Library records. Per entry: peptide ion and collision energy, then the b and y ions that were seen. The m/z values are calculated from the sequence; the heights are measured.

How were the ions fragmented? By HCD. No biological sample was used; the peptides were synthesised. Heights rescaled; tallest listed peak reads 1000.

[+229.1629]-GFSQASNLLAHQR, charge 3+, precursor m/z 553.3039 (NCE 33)
Mz 175.119 Int 290 y1
Mz 220.622 Int 65 y3 2+
Mz 256.140 Int 97 y4 2+
Mz 303.178 Int 161 y2
Mz 312.682 Int 161 y5 2+
Mz 369.224 Int 129 y6 2+
Mz 426.246 Int 65 y7 2+
Mz 434.260 Int 161 b2
Mz 440.236 Int 355 y3
Mz 469.762 Int 65 y8 2+
Mz 511.274 Int 1000 y4
Mz 521.292 Int 194 b3
Mz 624.358 Int 903 y5
Mz 649.351 Int 548 b4
Mz 720.388 Int 323 b5
Mz 737.442 Int 258 y6
Mz 807.420 Int 161 b6
Mz 851.485 Int 258 y7
Mz 921.463 Int 484 b7
Mz 938.517 Int 161 y8
Mz 1009.554 Int 65 y9
Mz 1034.547 Int 97 b8

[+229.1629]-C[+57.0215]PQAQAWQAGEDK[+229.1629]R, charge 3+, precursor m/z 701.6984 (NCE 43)
Mz 175.119 Int 310 y1
Mz 266.692 Int 820 y2 2+
Mz 324.206 Int 70 y3 2+
Mz 390.201 Int 1000 b1
Mz 417.238 Int 20 y5 2+
Mz 452.756 Int 40 y6 2+
Mz 487.254 Int 30 b2
Mz 516.785 Int 20 y7 2+
Mz 532.377 Int 550 y2
Mz 609.825 Int 30 y8 2+
Mz 615.312 Int 300 b3
Mz 645.344 Int 40 y9 2+
Mz 647.404 Int 50 y3
Mz 686.349 Int 230 b4
Mz 709.373 Int 10 y10 2+
Mz 744.891 Int 30 y11 2+
Mz 814.408 Int 230 b5
Mz 833.468 Int 70 y5
Mz 857.447 Int 140 y13 2+
Mz 885.445 Int 160 b6
Mz 904.505 Int 100 y6
Mz 964.988 Int 10 b13 2+
Mz 1032.564 Int 50 y7
Mz 1071.524 Int 20 b7
Mz 1218.643 Int 40 y8
Mz 1289.680 Int 40 y9

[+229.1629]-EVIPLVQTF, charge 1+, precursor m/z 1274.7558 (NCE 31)
Mz 166.086 Int 10 y1
Mz 267.134 Int 10 y2
Mz 359.213 Int 160 b1
Mz 395.193 Int 30 y3
Mz 458.281 Int 600 b2
Mz 571.365 Int 1000 b3
Mz 668.418 Int 90 b4
Mz 704.398 Int 150 y6
Mz 781.502 Int 350 b5
Mz 817.482 Int 20 y7
Mz 880.570 Int 260 b6
Mz 1008.629 Int 130 b7
Mz 1109.677 Int 50 b8

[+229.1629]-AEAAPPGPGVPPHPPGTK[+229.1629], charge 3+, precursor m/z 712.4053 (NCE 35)
Mz 301.207 Int 40 b1
Mz 316.202 Int 80 y4 2+
Mz 364.729 Int 500 y5 2+
Mz 376.276 Int 120 y1
Mz 430.250 Int 70 b2
Mz 433.258 Int 180 y6 2+
Mz 481.785 Int 30 y7 2+
Mz 501.287 Int 150 b3
Mz 530.311 Int 1000 y8 2+
Mz 534.345 Int 100 y3
Mz 572.324 Int 770 b4
Mz 631.398 Int 310 y4
Mz 656.882 Int 40 y11 2+
Mz 669.377 Int 120 b5
Mz 685.393 Int 20 y12 2+
Mz 704.383 Int 130 b13 2+
Mz 728.450 Int 950 y5
Mz 733.919 Int 20 y13 2+
Mz 782.446 Int 140 y14 2+
Mz 823.451 Int 200 b7
Mz 865.509 Int 80 y6
Mz 962.562 Int 110 y7
Mz 977.525 Int 120 b9
Mz 1059.615 Int 140 y8
Mz 1076.594 Int 380 b10
Mz 1407.758 Int 20 b13

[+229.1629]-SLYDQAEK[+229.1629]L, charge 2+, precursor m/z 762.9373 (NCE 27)
Mz 317.202 Int 210 b1
Mz 430.286 Int 300 b2
Mz 489.360 Int 310 y2
Mz 593.350 Int 180 b3
Mz 618.402 Int 120 y3
Mz 689.440 Int 170 y4
Mz 697.390 Int 710 b8 2+
Mz 708.377 Int 1000 b4
Mz 817.498 Int 780 y5
Mz 836.435 Int 100 b5
Mz 907.472 Int 80 b6
Mz 932.525 Int 140 y6
Mz 1036.515 Int 150 b7
Mz 1095.588 Int 170 y7
Mz 1208.672 Int 90 y8

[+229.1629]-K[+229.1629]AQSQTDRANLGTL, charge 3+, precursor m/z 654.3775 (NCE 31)
Mz 132.102 Int 246 y1
Mz 233.150 Int 386 y2
Mz 294.218 Int 105 b1 2+
Mz 329.736 Int 123 b2 2+
Mz 393.766 Int 439 b3 2+
Mz 437.282 Int 193 b4 2+
Mz 501.311 Int 298 b5 2+
Mz 551.835 Int 123 b6 2+
Mz 609.348 Int 1000 b7 2+
Mz 722.917 Int 88 b9 2+
Mz 744.436 Int 404 y7
Mz 779.939 Int 228 b10 2+
Mz 836.481 Int 228 b11 2+
Mz 864.992 Int 316 b12 2+
Mz 915.515 Int 281 b13 2+
Mz 960.511 Int 140 y9
Mz 1175.601 Int 193 y11

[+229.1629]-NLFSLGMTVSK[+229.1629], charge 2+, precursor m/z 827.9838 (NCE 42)
Mz 344.213 Int 1000 b1
Mz 376.276 Int 460 y1
Mz 457.297 Int 680 b2
Mz 463.308 Int 470 y2
Mz 562.376 Int 180 y3
Mz 604.366 Int 460 b3
Mz 663.424 Int 260 y4
Mz 691.398 Int 440 b4
Mz 794.464 Int 60 y5
Mz 804.482 Int 110 b5
Mz 851.486 Int 240 y6
Mz 861.503 Int 270 b6
Mz 964.570 Int 110 y7
Mz 992.544 Int 110 b7
Mz 1051.602 Int 110 y8
Mz 1093.591 Int 80 b8
Mz 1198.670 Int 80 y9

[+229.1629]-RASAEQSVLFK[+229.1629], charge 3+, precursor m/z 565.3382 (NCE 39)
Mz 193.639 Int 30 b1 2+
Mz 262.176 Int 20 y2 2+
Mz 272.674 Int 30 b3 2+
Mz 308.192 Int 30 b4 2+
Mz 318.718 Int 10 y3 2+
Mz 372.714 Int 380 b5 2+
Mz 376.276 Int 610 y1
Mz 386.271 Int 30 b1
Mz 436.743 Int 560 b6 2+
Mz 480.259 Int 750 b7 2+
Mz 523.344 Int 1000 y2
Mz 529.793 Int 280 b8 2+
Mz 544.340 Int 10 b3
Mz 586.335 Int 90 b9 2+
Mz 615.378 Int 30 b4
Mz 636.428 Int 640 y3
Mz 735.497 Int 110 y4
Mz 744.420 Int 120 b5
Mz 822.529 Int 80 y5
Mz 872.479 Int 50 b6
Mz 950.587 Int 10 y6
Mz 959.511 Int 120 b7
Mz 1058.579 Int 50 b8
Mz 1171.663 Int 20 b9

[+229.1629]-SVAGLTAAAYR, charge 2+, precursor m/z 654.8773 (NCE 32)
Mz 175.119 Int 690 y1
Mz 317.202 Int 540 b1
Mz 338.182 Int 70 y2
Mz 409.219 Int 40 y3
Mz 416.271 Int 430 b2
Mz 480.257 Int 60 y4
Mz 487.308 Int 290 b3
Mz 544.329 Int 260 b4
Mz 551.294 Int 100 y5
Mz 652.341 Int 220 y6
Mz 657.413 Int 470 b5
Mz 758.461 Int 370 b6
Mz 765.425 Int 90 y7
Mz 822.447 Int 620 y8
Mz 829.498 Int 440 b7
Mz 893.484 Int 1000 y9
Mz 900.535 Int 640 b8
Mz 971.572 Int 740 b9
Mz 992.552 Int 720 y10
Mz 1134.636 Int 390 b10